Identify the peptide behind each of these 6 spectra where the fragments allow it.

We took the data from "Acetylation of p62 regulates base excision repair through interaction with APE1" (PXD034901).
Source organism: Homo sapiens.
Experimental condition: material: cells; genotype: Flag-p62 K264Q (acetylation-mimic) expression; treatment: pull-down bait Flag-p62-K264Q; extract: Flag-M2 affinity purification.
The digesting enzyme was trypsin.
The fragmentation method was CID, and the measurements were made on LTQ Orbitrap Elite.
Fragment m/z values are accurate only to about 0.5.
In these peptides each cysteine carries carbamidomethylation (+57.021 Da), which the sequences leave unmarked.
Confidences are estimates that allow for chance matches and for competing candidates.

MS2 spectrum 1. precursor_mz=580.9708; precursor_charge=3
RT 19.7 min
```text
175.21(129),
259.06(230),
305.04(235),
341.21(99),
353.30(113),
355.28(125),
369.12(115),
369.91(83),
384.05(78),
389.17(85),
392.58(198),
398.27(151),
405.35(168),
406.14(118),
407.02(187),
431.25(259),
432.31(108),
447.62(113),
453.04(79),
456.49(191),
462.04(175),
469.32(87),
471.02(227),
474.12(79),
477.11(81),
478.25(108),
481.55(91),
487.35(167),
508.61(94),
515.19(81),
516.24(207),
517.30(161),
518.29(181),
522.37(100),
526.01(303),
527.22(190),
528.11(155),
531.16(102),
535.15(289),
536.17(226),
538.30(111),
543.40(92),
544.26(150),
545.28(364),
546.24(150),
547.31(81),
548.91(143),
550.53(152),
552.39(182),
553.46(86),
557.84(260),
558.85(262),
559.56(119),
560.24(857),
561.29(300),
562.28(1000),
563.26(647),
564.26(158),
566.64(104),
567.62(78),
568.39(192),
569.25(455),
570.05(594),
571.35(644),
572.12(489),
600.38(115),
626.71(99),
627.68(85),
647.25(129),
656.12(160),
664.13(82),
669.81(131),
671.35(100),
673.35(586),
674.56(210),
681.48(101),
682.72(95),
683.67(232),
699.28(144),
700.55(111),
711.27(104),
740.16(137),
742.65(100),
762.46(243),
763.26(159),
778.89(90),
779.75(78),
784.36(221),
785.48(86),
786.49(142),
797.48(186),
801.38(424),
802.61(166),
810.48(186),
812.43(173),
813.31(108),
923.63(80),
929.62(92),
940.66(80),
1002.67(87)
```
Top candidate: [Formyl]-RKQEELQQLEQQR (fair)
Assigned peaks:
- 175.21: y(1)
- 431.25: y(3)
- 560.24: y(4)
- 561.29: y(4) iso1
- 673.35: y(5)
- 699.28: b(5)
- 778.89: y(12)²⁺
- 801.38: y(6)
- 812.43: b(6)
- 813.31: b(6) iso1

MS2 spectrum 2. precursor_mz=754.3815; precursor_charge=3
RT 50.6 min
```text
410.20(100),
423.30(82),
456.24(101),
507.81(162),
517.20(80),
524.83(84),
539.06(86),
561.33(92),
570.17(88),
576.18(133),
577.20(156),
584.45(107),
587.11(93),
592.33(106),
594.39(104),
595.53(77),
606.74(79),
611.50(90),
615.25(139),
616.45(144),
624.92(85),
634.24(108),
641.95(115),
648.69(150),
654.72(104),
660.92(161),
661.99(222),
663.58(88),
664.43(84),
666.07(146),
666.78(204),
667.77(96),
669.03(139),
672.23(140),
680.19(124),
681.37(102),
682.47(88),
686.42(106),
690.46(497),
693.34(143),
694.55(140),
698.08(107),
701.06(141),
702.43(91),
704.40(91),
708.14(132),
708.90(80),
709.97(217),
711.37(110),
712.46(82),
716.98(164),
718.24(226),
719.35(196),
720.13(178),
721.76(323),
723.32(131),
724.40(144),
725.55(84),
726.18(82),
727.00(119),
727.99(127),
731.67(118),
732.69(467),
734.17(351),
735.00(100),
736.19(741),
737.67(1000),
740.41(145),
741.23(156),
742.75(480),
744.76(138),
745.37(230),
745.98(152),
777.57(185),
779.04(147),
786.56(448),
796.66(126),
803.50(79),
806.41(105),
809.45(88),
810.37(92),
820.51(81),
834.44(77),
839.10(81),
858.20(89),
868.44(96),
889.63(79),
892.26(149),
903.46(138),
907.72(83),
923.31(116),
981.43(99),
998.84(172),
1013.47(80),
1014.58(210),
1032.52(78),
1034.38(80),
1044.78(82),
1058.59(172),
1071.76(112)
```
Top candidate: [Formyl]-KIWCFGPDGTGPNILTDITK (fair); or K[Formyl]IWCFGPDGTGPNILTDITK (speculative)
The doubt is over which residue is modified.
Assigned peaks (first sequence):
- 456.24: b(3)
- 517.20: b(8)²⁺
- 577.20: y(5)
- 690.46: y(6)
- 721.76: y(14)²⁺
- 786.56: b(14)²⁺
- 803.50: y(7)
- 820.51: b(6)
- 903.46: y(17)²⁺
- 1014.58: y(9)
- 1032.52: b(8)

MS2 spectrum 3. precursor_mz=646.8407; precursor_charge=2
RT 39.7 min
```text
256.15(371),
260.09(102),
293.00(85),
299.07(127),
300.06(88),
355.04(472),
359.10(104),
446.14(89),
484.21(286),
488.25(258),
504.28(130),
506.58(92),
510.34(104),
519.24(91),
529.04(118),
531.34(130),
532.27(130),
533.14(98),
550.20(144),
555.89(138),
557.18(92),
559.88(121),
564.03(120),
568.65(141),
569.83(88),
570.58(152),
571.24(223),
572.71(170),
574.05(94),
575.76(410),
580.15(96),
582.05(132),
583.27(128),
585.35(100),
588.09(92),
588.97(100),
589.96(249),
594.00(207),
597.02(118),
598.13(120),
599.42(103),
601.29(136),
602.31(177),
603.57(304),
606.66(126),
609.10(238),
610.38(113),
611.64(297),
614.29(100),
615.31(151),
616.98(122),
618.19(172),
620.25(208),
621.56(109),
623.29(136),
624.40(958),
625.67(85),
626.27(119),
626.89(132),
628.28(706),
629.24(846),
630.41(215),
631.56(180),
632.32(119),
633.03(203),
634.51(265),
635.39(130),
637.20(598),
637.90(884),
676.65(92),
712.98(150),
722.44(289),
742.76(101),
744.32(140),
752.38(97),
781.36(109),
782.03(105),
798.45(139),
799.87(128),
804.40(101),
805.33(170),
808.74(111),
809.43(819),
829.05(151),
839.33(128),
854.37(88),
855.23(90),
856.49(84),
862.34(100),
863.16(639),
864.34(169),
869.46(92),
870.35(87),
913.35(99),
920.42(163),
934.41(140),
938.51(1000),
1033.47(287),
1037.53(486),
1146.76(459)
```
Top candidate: [Formyl]-QVVESAYEVIK (good)
Assigned peaks:
- 256.15: b(2)
- 260.09: y(2)
- 355.04: b(3)
- 484.21: b(4)
- 488.25: y(4)
- 571.24: b(5)
- 637.90: p-H2O²⁺
- 722.44: y(6)
- 805.33: b(7)
- 809.43: y(7)
- 920.42: y(8)-H2O
- 934.41: b(8)
- 938.51: y(8)
- 1033.47: b(9)
- 1037.53: y(9)

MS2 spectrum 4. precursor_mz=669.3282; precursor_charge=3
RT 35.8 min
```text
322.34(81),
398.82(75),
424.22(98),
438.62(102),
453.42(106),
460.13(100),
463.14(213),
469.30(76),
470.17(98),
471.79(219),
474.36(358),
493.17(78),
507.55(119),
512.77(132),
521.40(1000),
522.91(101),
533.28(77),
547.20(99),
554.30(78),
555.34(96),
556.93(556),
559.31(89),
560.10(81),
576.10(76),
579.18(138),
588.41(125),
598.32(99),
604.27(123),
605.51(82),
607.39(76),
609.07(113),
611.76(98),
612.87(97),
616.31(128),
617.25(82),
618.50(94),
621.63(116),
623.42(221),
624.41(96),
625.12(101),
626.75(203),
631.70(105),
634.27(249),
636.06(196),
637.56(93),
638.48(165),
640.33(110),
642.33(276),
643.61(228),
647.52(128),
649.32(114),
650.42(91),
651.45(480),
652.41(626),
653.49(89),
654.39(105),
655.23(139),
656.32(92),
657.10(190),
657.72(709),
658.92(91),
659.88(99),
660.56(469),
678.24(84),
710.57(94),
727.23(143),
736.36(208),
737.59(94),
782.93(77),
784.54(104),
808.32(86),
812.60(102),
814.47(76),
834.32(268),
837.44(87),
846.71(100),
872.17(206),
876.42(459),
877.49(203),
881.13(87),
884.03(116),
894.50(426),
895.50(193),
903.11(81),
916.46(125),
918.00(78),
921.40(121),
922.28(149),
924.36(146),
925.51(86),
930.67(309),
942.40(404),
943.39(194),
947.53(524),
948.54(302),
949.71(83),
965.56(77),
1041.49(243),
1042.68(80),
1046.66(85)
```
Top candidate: [Formyl]-GHVFEESQVAGTPM[Oxidation]FVVK (fair)
Assigned peaks:
- 469.30: b(4)
- 474.36: y(4)-H2O
- 521.40: b(9)²⁺
- 533.28: y(10)²⁺
- 556.93: b(10)²⁺
- 598.32: b(5)
- 636.06: b(12)²⁺
- 640.33: y(12)²⁺
- 727.23: b(6)
- 736.36: y(6)
- 814.47: b(7)
- 837.44: y(7)
- 881.13: b(16)²⁺
- 894.50: y(8)
- 895.50: y(8) iso1
- 930.67: b(17)²⁺
- 942.40: b(8)
- 943.39: b(8) iso1
- 965.56: y(9)
- 1041.49: b(9)
- 1042.68: b(9) iso1

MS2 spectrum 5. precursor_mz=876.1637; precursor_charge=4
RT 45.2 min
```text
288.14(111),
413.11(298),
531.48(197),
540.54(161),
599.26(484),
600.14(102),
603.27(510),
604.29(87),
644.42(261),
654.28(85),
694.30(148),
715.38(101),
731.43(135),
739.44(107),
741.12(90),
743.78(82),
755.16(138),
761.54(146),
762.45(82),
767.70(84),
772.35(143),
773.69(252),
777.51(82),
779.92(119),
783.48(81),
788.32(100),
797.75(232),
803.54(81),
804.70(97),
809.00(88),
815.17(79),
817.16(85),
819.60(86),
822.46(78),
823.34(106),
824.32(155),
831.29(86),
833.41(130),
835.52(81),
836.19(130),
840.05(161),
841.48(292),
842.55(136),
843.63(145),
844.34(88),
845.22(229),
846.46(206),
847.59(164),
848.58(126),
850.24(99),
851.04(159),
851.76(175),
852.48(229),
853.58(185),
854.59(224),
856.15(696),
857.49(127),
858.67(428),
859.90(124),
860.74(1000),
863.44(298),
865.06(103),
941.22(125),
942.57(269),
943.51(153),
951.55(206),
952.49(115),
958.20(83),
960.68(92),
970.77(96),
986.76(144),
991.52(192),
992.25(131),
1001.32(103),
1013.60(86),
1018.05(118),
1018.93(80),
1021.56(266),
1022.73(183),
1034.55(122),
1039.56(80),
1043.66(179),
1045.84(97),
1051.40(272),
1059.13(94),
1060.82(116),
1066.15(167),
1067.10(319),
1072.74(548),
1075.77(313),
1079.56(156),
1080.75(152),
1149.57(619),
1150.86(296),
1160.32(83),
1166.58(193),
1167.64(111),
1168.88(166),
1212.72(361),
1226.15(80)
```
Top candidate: no reliable match

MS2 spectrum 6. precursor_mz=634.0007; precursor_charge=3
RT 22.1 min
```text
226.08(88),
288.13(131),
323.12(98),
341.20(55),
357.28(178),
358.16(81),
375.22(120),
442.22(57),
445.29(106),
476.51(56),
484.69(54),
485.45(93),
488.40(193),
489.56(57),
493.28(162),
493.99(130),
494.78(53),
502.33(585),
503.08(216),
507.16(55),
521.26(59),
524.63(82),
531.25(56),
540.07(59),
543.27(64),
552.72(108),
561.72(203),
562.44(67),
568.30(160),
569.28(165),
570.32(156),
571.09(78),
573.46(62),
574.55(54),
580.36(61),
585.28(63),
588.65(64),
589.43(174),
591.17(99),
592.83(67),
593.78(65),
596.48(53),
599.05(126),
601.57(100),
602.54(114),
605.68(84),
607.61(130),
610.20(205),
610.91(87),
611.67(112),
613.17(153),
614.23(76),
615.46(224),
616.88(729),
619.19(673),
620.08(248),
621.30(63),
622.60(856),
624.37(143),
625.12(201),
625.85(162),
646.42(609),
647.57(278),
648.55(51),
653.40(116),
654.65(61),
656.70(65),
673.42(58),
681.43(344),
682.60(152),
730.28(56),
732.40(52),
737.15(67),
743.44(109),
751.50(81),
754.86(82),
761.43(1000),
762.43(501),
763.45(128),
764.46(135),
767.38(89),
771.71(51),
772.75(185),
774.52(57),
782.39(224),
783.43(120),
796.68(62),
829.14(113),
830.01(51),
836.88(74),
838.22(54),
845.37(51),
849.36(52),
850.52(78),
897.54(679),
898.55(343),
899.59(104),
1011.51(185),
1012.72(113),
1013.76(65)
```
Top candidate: [Formyl]-TARPNITDNKDGTITVR (fair); or T[Formyl]ARPNITDNKDGTITVR (speculative)
The doubt is over which residue is modified.
Assigned peaks (first sequence):
- 341.20: b(6)²⁺
- 357.28: b(3)
- 375.22: y(3)
- 445.29: y(8)²⁺ or y(12)³⁺
- 488.40: y(4)
- 489.56: y(4) iso1
- 502.33: y(9)²⁺
- 568.30: b(5)
- 589.43: y(5)
- 646.42: y(6)
- 647.57: y(6) iso1
- 653.40: a(6)
- 681.43: b(6)
- 682.60: b(6) iso1
- 743.44: y(7)-H2O
- 761.43: y(7)
- 762.43: y(7) iso1
- 764.46: b(7)-H2O
- 772.75: y(14)²⁺
- 782.39: b(7)
- 783.43: b(7) iso1
- 850.52: y(15)²⁺
- 897.54: b(8)
- 898.55: b(8) iso1
- 1011.51: b(9)